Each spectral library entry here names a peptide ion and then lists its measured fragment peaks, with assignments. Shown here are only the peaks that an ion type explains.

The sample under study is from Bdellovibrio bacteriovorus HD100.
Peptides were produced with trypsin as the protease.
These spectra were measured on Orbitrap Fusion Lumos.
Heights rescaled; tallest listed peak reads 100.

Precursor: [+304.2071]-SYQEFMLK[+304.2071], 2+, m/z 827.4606
  305.214(47) = whole tag
  392.246(61) = b1
  451.319(100) = y1
  555.309(27) = b2
  564.402(41) = y2
  683.367(31) = b3
  695.443(34) = y3
  812.410(56) = b4
  842.514(17) = y4
  959.478(46) = b5
  960.481(54) = b5 isotope
  1090.515(46) = b6
  1091.517(55) = b6 isotope
Confidence: 0.99